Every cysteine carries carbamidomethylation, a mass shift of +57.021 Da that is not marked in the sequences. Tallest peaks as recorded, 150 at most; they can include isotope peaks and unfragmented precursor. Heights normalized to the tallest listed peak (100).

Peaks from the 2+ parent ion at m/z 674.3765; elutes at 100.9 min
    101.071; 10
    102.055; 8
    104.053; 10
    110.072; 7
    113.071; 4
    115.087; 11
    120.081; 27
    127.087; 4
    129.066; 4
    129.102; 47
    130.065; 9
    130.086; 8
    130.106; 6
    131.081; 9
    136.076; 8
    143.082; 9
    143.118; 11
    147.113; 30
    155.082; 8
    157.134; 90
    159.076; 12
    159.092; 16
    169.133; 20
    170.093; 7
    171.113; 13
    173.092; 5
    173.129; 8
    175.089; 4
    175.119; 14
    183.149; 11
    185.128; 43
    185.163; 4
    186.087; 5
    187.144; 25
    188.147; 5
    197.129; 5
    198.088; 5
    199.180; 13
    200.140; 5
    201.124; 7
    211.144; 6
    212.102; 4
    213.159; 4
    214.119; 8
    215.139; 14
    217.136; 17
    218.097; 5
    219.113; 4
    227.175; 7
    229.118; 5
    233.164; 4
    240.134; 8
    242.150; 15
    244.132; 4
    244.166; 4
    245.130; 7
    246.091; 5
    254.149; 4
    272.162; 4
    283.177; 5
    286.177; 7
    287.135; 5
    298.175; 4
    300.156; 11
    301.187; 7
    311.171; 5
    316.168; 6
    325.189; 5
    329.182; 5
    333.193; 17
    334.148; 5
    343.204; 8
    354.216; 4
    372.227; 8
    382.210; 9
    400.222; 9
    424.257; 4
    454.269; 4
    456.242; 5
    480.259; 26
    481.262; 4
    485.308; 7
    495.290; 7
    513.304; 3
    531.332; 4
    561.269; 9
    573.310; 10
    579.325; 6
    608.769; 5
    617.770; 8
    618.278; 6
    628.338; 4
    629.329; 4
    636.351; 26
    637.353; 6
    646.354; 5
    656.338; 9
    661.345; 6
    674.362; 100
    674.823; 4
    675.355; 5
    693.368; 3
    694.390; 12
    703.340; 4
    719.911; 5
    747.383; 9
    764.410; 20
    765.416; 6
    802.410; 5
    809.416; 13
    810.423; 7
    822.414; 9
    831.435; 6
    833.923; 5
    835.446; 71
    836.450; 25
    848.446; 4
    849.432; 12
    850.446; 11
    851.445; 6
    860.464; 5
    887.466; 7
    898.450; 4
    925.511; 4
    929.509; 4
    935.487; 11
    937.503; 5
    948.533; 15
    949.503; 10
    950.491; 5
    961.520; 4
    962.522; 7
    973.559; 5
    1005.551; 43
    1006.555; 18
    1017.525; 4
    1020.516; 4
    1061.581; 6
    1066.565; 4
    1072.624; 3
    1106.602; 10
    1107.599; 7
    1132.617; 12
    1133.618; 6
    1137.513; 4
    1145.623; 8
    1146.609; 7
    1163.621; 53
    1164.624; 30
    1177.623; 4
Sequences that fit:
1) ALGTGIAQGVFWK - 99%
Bond coverage: 11 of 12; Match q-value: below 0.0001; Measured neutral mass: 1346.738 Da; Residues whose order the peaks leave open: A1-L2
Interpreted peaks: 147.11 is y1 +K | 333.19 is y2 +W | 480.26 is y3 +F | 579.33 is y4 +V | 636.35 is y5 +G | 764.41 is y6 +Q | 835.45 is y7 +A | 948.53 is y8 +I | 1005.55 is y9 +G | 1106.60 is y10 +T | 1163.62 is y11 +G | 185.13 is b2 +AL | 242.15 is b3 +G | 400.22 is b5 +TG | 513.30 is b6 +I | 129.10 is y1-H2O | 130.09 is y1-NH3 | 316.17 is y2-NH3 | 747.38 is y6-NH3 | 573.31 is y11-H2O 2+ | 325.19 is b4-H2O | 382.21 is b5-H2O | 495.29 is b6-H2O | 694.39 is b8-H2O | 157.13 is a2 | 372.23 is a5 | 485.31 is a6 | 131.08 is int GT-CO | 143.12 is int LG-CO | 159.08 is int GT | 171.11 is int LG | 186.09 is int QG | 254.15 is int LGT-H2O | 272.16 is int LGT | 329.18 is int LGTG | 101.07 is imm. Q | 120.08 is imm. F | 159.09 is imm. W | 130.11 is y1-H2O iso1 | 481.26 is y3 iso1 | 637.35 is y5 iso1 | 765.42 is y6 iso1 | 836.45 is y7 iso1 | 1006.56 is y9 iso1 | 1107.60 is y10 iso1 | 1164.62 is y11 iso1

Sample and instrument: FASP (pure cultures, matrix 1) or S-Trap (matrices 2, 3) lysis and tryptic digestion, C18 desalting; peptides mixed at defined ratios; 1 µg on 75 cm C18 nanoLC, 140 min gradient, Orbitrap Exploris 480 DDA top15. Digested with trypsin. For these measurements the instrument was Orbitrap Exploris 480 and fragmentation was done by HCD.